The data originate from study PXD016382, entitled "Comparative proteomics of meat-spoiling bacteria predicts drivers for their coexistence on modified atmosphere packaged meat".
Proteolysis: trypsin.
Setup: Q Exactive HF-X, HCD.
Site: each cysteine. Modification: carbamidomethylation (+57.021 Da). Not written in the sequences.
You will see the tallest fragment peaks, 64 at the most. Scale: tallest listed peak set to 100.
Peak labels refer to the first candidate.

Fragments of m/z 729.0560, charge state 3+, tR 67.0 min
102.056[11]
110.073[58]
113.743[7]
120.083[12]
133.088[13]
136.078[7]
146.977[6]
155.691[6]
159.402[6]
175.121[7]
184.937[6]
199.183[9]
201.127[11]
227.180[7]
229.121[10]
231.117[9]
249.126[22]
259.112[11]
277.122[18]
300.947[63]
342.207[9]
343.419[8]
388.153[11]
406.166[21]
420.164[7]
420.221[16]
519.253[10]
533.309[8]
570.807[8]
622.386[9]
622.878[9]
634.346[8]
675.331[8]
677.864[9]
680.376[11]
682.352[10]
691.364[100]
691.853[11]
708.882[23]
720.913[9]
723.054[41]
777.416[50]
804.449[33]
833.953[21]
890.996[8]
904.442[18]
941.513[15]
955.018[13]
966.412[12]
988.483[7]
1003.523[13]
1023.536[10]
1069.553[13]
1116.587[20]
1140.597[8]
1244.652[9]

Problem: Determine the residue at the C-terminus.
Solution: Arginine (R).

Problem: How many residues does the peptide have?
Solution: Residue count: 18.

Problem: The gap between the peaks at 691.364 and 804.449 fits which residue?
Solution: The difference is 113.085, which corresponds to leucine or isoleucine (L/I), residue mass 113.084.

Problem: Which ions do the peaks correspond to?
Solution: 175.121 [y(1)] | 634.346 [y(5)] | 691.364 [y(6)] | 804.449 [y(7)] | 941.513 [y(8)] | 1140.597 [y(10)] | 570.807 [y(10)(2+)] | 708.882 [y(12)(2+)] | 777.416 [y(13)(2+)] | 833.953 [y(14)(2+)] | 955.018 [y(16)(2+)] | 277.122 [b(2)] | 406.166 [b(3)] | 519.253 [b(4)] | 1116.587 [b(9)] | 1244.652 [b(10)] | 259.112 [b(2)-H2O] | 388.153 [b(3)-H2O] | 682.352 [b(11)-H2O(2+)] | 102.056 [a(1)] | 249.126 [a(2)] | 723.054 [precursor-H2O(3+)] | 199.183 [int(LL-CO)] | 227.180 [int(LL)] | 231.117 [int(VM)] | 110.073 [immonium H] | 120.083 [immonium F] | 136.078 [immonium Y]

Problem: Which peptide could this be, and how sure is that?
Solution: EFELLHYLAQHIGQVMTR
Match probability: 99%

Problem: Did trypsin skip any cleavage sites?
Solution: Missed cleavages: none.

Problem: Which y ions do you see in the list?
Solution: y1, y5, y6, y7, y8, y10, y12, y13, y14 and y16.

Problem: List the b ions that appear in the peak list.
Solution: b2, b3, b4, b9 and b10.